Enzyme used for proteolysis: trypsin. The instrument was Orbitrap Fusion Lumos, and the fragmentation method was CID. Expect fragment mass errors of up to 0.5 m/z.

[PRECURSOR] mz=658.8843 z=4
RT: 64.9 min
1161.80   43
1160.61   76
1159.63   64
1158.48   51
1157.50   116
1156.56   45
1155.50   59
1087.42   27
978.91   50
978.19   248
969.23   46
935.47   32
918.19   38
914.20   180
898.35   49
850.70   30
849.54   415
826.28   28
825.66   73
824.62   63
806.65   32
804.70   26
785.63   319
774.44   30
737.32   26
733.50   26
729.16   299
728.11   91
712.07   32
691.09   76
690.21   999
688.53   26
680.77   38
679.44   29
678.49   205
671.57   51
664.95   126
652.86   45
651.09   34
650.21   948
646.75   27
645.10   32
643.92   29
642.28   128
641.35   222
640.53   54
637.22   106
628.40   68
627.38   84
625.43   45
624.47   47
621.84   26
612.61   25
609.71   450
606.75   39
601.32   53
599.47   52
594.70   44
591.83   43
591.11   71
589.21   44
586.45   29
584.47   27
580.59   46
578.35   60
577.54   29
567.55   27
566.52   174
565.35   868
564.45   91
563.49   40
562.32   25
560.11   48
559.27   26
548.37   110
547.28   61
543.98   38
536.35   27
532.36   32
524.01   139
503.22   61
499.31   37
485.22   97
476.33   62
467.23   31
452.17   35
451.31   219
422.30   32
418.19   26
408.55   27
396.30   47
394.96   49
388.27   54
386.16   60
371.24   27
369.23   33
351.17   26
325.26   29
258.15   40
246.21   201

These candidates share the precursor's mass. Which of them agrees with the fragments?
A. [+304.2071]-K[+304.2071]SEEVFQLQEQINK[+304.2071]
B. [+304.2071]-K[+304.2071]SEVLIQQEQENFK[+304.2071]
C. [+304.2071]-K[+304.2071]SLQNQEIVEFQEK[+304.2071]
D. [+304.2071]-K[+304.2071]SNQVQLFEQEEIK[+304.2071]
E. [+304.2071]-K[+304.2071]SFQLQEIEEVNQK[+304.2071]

Best fit: A
Match counts for b and y ions: 18 for A, 7 for B, 5 for C, 5 for D and 7 for E.

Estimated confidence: 0.99
Annotated peaks: y1+ 451.31, y1+ isotope 452.17, y2-NH3+ 548.37, y2+ 565.35, y2+ isotope 566.52, b6++ 664.95, y3+ 678.49, y3+ isotope 679.44, b7++ 729.16, b8++ 785.63, b2+ 824.62, b9++ 849.54, b10++ 914.20, b11++ 978.19